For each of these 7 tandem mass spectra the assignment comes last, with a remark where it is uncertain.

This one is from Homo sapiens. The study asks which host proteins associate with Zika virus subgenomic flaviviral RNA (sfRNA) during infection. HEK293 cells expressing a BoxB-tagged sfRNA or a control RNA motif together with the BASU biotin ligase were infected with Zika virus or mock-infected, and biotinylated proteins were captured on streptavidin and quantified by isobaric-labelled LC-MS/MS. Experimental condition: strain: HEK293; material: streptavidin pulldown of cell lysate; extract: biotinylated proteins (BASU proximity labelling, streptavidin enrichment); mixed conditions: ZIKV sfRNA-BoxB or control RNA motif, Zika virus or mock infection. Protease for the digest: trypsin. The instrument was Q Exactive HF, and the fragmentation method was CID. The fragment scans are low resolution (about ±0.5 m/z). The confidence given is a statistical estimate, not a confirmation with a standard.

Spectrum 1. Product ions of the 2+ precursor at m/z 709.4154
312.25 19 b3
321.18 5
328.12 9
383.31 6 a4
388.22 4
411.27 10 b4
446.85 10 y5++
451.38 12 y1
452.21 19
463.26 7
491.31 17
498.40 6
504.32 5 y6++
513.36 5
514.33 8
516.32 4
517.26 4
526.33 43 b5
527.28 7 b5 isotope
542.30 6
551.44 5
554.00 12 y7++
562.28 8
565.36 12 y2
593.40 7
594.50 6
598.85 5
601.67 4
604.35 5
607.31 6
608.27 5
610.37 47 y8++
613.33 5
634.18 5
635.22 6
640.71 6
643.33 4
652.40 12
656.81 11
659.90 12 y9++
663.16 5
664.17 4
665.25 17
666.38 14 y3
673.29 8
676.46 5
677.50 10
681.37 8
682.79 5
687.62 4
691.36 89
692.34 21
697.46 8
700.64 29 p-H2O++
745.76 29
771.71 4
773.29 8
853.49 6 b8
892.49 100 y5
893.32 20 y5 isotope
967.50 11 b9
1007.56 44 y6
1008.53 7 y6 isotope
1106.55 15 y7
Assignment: VVIVDPETNK(+304.21) [0.99]
Molecular formula: C57[13C]7H109N13[15N]2O20; Taxon: Homo sapiens

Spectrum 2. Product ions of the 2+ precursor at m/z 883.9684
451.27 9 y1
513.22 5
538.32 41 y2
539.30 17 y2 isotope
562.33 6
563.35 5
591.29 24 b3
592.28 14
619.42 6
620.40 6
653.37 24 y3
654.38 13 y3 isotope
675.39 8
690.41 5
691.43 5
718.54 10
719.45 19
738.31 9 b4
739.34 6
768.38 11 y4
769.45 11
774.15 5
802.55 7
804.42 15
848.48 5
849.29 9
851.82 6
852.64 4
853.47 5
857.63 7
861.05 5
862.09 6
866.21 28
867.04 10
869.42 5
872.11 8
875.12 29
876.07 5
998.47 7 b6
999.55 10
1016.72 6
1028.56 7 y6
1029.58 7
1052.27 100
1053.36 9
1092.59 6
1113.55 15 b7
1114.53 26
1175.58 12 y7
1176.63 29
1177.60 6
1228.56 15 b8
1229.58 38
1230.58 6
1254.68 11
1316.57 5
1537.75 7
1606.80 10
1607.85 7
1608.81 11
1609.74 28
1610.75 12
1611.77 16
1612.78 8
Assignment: (+304.21)-GNDFFIDDSK(+304.21) as its M+1 isotope [0.99]
Molecular formula: C67[13C]14H122N14[15N]4O25; Taxon: Homo sapiens

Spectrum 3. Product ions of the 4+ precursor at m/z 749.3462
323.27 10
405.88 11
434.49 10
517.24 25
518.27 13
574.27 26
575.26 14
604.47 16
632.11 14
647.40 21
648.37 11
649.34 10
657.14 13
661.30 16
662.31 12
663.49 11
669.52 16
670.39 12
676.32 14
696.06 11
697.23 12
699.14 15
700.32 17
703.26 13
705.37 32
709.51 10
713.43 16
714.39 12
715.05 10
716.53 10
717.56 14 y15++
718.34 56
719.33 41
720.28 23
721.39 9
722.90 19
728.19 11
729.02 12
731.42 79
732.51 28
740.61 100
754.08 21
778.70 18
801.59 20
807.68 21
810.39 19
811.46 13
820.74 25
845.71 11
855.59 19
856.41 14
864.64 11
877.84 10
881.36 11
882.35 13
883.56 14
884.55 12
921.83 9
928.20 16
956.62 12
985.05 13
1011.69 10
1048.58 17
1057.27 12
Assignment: (+304.21)-GRHGSGSGHSSSYGQHGSGSGWSSSSGR [0.40]

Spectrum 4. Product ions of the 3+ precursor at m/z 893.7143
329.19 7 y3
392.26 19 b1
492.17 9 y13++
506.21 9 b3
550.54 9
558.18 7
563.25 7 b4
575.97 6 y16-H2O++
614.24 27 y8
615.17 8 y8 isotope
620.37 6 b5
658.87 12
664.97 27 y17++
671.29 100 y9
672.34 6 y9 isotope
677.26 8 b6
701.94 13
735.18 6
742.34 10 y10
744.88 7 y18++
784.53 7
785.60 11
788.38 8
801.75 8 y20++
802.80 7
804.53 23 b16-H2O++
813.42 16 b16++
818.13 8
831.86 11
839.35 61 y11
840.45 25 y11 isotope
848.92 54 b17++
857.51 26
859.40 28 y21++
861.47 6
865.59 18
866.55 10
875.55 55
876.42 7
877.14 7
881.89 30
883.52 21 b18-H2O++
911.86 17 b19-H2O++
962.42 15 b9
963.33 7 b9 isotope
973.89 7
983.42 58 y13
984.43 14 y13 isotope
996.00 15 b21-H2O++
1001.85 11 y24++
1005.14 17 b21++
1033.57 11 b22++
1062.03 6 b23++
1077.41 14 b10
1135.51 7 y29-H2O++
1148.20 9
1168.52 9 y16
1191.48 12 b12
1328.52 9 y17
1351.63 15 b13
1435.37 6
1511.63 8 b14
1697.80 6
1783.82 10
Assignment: (+304.21)-SGGGGGGNNN(+0.98)GGC(+57.02)C(+57.02)GGASGPAGGGGGGGPR [0.95]
Molecular formula: C94[13C]7H160N38[15N]2O42S2; Taxon: Homo sapiens

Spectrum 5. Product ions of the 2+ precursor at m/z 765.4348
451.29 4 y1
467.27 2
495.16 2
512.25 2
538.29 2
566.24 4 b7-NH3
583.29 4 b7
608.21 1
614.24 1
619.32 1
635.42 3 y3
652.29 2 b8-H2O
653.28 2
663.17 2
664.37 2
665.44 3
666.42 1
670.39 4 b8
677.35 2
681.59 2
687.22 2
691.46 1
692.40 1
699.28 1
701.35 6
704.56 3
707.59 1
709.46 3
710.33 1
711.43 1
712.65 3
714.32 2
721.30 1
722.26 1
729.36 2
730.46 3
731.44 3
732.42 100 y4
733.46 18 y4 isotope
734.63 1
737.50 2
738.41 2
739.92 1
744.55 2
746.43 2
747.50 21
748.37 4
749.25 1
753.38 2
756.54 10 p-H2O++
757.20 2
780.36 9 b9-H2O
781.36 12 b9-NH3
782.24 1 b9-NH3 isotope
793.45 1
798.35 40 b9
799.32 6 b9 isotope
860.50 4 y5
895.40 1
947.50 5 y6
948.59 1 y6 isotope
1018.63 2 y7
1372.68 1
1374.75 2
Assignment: VVNGAAASQPPSK(+304.21) [0.99]
Molecular formula: C60[13C]7H113N17[15N]2O21; Taxon: Homo sapiens

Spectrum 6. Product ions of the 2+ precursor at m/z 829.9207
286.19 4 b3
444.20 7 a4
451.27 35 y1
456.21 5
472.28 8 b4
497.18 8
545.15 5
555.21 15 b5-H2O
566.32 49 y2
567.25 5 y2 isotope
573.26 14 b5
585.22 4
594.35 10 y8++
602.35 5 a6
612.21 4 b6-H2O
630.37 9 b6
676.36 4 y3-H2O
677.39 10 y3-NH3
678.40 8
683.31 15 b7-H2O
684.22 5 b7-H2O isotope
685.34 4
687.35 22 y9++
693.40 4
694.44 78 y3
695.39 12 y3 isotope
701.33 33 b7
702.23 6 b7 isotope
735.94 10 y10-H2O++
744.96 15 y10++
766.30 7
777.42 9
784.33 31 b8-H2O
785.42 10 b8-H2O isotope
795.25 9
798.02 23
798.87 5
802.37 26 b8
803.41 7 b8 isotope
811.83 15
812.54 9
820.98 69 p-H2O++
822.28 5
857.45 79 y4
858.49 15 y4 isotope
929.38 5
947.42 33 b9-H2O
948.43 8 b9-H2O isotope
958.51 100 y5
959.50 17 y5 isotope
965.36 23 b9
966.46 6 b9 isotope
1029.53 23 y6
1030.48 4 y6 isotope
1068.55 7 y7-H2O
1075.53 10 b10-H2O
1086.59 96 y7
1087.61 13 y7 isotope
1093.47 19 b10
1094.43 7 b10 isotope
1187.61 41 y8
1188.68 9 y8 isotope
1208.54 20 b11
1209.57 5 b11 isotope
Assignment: VADWTGATYQDK(+304.21) [0.99]
Molecular formula: C68[13C]7H112N16[15N]2O24; Taxon: Homo sapiens

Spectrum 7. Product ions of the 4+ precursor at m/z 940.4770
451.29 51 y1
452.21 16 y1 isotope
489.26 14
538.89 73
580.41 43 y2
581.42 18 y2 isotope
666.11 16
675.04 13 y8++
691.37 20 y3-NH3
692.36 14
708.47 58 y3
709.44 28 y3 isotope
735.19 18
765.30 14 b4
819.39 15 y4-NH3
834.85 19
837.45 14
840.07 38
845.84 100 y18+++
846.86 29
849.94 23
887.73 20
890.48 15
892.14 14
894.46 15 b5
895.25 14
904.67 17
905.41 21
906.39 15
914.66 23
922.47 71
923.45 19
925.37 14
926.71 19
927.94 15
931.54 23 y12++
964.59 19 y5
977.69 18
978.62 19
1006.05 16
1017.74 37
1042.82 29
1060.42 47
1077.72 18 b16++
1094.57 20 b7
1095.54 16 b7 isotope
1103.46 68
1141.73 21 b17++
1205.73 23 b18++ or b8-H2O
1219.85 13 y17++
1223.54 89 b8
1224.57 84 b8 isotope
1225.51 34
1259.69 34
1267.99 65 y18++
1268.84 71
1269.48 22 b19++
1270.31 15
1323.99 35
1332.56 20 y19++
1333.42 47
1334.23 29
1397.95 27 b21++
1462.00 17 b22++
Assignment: (+304.21)-ATC(+57.02)QETVEPPQTLHQQ(+0.98)QQQQQQQQEK(+304.21) as its M+1 isotope [0.25] or (+304.21)-ATC(+57.02)QETVEPPQTLHQ(+0.98)QQQQQQQQQEK(+304.21) as its M+1 isotope [0.20] or (+304.21)-ATC(+57.02)QETVEPPQTLHQQQ(+0.98)QQQQQQQEK(+304.21) as its M+1 isotope [0.10] or (+304.21)-ATC(+57.02)QETVEPPQ(+0.98)TLHQQQQQQQQQQEK(+304.21) as its M+1 isotope [0.10]